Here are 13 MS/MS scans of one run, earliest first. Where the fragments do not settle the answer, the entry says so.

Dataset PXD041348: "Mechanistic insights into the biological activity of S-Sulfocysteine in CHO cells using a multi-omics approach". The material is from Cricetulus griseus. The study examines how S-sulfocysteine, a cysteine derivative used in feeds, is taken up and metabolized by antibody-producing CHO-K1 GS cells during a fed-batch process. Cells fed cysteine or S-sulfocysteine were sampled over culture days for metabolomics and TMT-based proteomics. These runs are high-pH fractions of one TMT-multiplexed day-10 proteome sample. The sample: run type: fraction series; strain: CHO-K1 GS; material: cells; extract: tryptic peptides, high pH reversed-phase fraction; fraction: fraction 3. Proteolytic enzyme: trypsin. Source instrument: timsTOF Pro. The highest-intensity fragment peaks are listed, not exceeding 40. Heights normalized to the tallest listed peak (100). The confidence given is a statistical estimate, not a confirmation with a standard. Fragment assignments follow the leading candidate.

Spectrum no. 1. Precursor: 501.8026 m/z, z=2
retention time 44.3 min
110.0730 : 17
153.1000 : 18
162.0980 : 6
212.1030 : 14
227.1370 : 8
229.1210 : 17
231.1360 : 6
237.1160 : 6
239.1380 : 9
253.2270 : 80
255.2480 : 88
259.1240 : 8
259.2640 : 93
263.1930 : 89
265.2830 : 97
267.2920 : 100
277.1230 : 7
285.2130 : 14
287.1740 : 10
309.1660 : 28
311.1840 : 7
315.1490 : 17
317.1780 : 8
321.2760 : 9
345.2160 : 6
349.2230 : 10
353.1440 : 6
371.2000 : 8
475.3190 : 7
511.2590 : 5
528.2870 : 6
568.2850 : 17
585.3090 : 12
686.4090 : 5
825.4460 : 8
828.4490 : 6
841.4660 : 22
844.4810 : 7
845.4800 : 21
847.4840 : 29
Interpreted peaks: 568.2850 is y7-NH3; 585.3090 is y7; 475.3190 is b2; 528.2870 is y6; 511.2590 is y6-NH3; 686.4090 is b5
What it could be:
1. [TMTpro]-LGPGGAAR | 90%

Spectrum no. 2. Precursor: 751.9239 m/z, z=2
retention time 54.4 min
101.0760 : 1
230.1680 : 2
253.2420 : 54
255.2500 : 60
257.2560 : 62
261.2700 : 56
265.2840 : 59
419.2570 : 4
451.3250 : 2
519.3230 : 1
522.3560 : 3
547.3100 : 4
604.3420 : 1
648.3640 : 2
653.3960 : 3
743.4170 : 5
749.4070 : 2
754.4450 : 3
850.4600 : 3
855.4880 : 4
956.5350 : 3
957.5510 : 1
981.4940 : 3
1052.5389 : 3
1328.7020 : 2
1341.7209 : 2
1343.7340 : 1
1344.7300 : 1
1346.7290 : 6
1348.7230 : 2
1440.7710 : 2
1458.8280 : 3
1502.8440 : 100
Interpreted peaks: 1502.8440 is parent; 743.4170 is parent-NH3++; 419.2570 is b1; 855.4880 is y5; 547.3100 is b2; 653.3960 is y3; 754.4450 is y4; 850.4600 is b5; 1052.5389 is b7; 522.3560 is y2; 956.5350 is y6; 981.4940 is b6; 648.3640 is b3; 749.4070 is b4; 451.3250 is y1; 519.3230 is a2
What it could be:
1. [TMTpro]-NQTTTMAK[TMTpro] | 90%

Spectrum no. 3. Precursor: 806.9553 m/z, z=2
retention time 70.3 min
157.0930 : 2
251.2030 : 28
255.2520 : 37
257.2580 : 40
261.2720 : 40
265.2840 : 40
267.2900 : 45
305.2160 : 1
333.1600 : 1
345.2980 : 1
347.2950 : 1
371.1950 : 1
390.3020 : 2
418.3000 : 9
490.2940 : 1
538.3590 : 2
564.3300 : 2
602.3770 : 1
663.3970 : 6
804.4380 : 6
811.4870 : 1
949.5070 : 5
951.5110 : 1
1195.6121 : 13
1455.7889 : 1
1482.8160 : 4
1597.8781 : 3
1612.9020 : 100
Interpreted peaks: 1612.9020 is parent; 1195.6121 is y9; 418.3000 is b1; 804.4380 is b5; 390.3020 is a1; 538.3590 is y2; 602.3770 is b3; 305.2160 is cleaved tag
What it could be:
1. [TMTpro]-IPSSDPSSSK[TMTpro] | 90%

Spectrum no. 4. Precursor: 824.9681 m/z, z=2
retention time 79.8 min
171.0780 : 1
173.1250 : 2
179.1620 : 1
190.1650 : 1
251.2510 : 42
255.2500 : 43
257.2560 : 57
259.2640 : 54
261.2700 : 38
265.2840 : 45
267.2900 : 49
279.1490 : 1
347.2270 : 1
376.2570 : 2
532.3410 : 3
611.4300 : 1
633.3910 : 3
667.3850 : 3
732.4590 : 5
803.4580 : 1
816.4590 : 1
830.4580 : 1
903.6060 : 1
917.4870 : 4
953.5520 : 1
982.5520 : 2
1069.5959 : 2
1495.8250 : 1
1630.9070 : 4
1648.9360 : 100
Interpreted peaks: 1648.9360 is parent; 732.4590 is b5; 917.4870 is y5; 667.3850 is y3; 532.3410 is b3; 633.3910 is b4; 982.5520 is b7; 376.2570 is b1; 1069.5959 is b8; 816.4590 is parent-NH3++; 830.4580 is y4
What it could be:
1. [TMTpro]-AGVTVSYSEK[TMTpro] | 90%

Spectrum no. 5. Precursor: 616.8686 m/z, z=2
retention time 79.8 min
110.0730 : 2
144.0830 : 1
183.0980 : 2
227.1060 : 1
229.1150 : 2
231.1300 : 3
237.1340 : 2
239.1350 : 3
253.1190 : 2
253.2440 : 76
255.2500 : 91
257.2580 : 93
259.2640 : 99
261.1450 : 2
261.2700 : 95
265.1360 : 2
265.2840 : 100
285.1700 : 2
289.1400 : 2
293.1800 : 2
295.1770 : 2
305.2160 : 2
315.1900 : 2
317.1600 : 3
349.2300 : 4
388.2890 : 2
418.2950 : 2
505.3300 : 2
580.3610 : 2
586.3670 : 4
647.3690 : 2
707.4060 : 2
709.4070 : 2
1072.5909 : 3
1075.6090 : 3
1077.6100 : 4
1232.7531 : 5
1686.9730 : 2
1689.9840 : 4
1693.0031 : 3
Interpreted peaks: 586.3670 is y5; 305.2160 is cleaved tag; 285.1700 is y5-NH3++; 647.3690 is b3
What it could be:
1. [TMTpro]-NIDLVAQR | 60%

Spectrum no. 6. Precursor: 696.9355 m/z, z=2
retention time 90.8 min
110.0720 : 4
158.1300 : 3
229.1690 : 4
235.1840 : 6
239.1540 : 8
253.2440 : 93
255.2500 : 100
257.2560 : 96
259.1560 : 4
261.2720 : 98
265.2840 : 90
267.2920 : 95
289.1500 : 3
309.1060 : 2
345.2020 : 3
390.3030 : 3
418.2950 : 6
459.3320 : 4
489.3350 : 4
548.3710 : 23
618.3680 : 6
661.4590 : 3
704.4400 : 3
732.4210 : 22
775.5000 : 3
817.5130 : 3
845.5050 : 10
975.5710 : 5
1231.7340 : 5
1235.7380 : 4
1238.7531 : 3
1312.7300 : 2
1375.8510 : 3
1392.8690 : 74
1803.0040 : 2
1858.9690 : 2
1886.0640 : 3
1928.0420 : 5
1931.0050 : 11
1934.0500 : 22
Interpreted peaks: 1392.8690 is parent; 548.3710 is y2; 732.4210 is b4; 845.5050 is b5; 418.2950 is b1; 975.5710 is y6; 489.3350 is b2; 390.3030 is a1; 775.5000 is y4; 817.5130 is a5; 661.4590 is y3
What it could be:
1. [TMTpro]-IAENLPK[TMTpro] | 90%

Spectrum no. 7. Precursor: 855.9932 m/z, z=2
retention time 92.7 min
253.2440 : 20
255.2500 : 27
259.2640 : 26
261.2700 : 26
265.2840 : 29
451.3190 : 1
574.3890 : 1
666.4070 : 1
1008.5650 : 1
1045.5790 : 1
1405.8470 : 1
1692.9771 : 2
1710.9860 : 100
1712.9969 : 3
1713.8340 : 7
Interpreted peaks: 1710.9860 is parent; 574.3890 is b3; 1045.5790 is b8; 666.4070 is y3; 451.3190 is y1; 1008.5650 is y7
What it could be:
1. [TMTpro]-GLVEGGLDTNK[TMTpro] | 90%

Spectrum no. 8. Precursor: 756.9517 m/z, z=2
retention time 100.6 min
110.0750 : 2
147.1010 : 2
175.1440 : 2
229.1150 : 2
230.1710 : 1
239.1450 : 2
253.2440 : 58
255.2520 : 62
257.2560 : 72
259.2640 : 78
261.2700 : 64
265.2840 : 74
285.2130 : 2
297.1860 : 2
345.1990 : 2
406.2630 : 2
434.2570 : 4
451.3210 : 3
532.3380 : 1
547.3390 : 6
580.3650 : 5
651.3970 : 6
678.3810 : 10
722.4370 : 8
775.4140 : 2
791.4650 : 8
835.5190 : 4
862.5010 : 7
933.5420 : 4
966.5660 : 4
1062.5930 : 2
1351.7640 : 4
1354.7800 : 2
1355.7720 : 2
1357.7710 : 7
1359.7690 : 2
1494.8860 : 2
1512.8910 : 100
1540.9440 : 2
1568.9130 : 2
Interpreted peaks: 1512.8910 is parent; 678.3810 is b3; 791.4650 is b4; 722.4370 is y4; 862.5010 is b5; 547.3390 is b2; 651.3970 is y3; 580.3650 is y2; 434.2570 is b1; 835.5190 is y5; 933.5420 is b6; 966.5660 is y6; 451.3210 is y1; 406.2630 is a1; 1062.5930 is b7
What it could be:
1. [TMTpro]-EIMIAAEK[TMTpro] | 90%

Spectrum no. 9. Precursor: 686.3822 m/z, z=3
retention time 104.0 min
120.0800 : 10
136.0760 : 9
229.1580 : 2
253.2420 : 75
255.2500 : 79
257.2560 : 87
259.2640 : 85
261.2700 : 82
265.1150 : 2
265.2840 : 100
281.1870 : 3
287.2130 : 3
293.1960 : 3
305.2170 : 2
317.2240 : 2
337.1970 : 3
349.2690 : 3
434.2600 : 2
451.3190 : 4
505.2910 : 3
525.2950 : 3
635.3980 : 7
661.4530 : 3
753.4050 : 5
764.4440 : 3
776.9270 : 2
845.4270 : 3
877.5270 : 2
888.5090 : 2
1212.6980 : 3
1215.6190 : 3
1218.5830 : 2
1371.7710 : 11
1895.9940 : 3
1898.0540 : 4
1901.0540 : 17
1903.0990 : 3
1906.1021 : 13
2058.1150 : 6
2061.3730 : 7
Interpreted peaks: 120.0800 is Imm-F; 451.3190 is y1; 1212.6980 is y7; 845.4270 is b5; 505.2910 is b2; 776.9270 is y10++; 434.2600 is b1
What it could be:
1. [TMTpro]-EAPQDFFPDRVK[TMTpro] | 90%

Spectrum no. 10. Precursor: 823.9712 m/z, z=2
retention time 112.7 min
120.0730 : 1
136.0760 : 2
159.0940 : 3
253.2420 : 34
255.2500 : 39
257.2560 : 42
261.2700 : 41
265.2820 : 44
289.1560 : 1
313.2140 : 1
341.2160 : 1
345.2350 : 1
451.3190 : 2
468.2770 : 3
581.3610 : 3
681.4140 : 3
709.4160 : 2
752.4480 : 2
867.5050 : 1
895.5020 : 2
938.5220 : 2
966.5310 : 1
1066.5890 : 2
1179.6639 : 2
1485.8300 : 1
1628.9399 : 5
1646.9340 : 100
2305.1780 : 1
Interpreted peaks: 1646.9340 is parent; 159.0940 is Imm-W; 681.4140 is y3; 468.2770 is b1; 581.3610 is b2; 709.4160 is b4; 136.0760 is Imm-Y; 895.5020 is b5; 752.4480 is y4; 938.5220 is y5; 1179.6639 is y8; 451.3190 is y1; 1066.5890 is y7; 966.5310 is b6; 867.5050 is a5
What it could be:
1. [TMTpro]-YLGAWATEK[TMTpro] | 90%

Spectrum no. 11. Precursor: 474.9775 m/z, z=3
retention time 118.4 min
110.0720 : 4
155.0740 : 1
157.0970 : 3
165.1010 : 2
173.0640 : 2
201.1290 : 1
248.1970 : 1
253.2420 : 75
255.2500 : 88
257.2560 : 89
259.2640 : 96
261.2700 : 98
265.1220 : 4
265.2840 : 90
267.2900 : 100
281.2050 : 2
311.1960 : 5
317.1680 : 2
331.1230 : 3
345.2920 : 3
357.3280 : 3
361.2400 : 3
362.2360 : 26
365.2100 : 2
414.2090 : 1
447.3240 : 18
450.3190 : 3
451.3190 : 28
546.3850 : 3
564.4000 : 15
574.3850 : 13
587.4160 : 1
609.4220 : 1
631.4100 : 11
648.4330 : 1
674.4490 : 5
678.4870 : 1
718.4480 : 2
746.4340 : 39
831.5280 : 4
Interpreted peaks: 746.4340 is b5; 451.3190 is y1; 362.2360 is b1; 447.3240 is a2; 564.4000 is y2; 574.3850 is b3; 631.4100 is b4; 831.5280 is y5-H2O; 546.3850 is a3
What it could be:
1. [TMTpro]-GLVGDIIK[TMTpro] | 99%

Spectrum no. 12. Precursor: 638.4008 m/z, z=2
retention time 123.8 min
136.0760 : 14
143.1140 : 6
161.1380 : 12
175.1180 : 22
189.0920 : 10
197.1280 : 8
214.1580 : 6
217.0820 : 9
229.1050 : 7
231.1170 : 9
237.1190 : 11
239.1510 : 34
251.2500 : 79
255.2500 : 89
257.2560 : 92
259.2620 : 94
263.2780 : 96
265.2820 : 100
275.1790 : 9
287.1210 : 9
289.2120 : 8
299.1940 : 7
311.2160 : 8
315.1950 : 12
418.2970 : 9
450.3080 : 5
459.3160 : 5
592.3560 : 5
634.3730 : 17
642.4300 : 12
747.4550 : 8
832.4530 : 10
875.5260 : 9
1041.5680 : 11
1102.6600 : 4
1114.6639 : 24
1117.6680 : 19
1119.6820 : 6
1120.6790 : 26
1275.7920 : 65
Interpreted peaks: 1275.7920 is parent; 175.1180 is y1; 634.3730 is b3; 642.4300 is y5; 875.5260 is b5; 418.2970 is b1; 747.4550 is b4
What it could be:
1. [TMTpro]-LSELQLLR | 90%

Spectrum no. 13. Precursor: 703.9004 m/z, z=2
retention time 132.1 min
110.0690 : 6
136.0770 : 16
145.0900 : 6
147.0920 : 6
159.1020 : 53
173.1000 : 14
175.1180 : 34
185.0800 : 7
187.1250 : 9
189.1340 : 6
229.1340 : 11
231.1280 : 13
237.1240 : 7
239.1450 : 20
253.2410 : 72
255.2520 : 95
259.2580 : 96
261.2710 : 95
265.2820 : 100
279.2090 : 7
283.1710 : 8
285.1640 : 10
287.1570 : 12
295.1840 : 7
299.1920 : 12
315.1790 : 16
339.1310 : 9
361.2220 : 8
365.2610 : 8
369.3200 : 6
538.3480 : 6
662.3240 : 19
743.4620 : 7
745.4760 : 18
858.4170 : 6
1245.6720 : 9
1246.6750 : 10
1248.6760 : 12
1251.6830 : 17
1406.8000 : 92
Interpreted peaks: 1406.8000 is parent; 175.1180 is y1; 662.3240 is y5; 745.4760 is b4; 361.2220 is y3
What it could be:
1. [TMTpro]-LVLDWDSVR | 90%